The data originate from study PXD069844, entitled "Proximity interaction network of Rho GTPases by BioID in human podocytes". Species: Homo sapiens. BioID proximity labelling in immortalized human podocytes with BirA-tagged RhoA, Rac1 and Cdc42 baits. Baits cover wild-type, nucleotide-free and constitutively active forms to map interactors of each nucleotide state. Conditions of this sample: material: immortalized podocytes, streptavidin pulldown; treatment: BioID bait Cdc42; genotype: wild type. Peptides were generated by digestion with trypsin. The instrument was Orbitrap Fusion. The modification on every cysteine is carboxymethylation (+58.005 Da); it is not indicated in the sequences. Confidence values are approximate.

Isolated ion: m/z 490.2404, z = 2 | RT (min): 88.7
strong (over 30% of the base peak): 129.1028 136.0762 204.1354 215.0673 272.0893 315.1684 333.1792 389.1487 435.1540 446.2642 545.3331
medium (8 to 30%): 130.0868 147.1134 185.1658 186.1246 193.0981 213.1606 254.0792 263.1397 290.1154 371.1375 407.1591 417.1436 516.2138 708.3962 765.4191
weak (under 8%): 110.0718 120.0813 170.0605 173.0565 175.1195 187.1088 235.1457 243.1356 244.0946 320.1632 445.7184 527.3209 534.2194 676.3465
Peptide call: [Formyl]-ADGYVLEGK
Assignment confidence: 0.90
Modifications: formylation on the N-terminus | Chemical formula: C43H66N10O16 | Mass error: +0.4 ppm | From protein: Small ribosomal subunit protein eS8 (RPS8, P62241) | Protein positions: 185-193 | Species: Homo sapiens | Stretches of unproven order: A1-D2
Matched peaks: 147.1134 (y1+); 204.1354 (y2+); 333.1792 (y3+); 446.2642 (y4+); 545.3331 (y5+); 708.3962 (y6+); 765.4191 (y7+); 215.0673 (b2+); 272.0893 (b3+); 435.1540 (b4+); 534.2194 (b5+); 129.1028 (y1-H2O+); 130.0868 (y1-NH3+); 186.1246 (y2-H2O+); 187.1088 (y2-NH3+); 315.1684 (y3-H2O+); 527.3209 (y5-H2O+); 254.0792 (b3-H2O+); 417.1436 (b4-H2O+); 516.2138 (b5-H2O+); 244.0946 (a3+); 407.1591 (a4+); 173.0565 (int DG); 185.1658 (int VL-CO); 213.1606 (int VL); 235.1457 (int YV-CO); 243.1356 (int LE); 263.1397 (int YV); 320.1632 (int GYV); 136.0762 (Y immonium)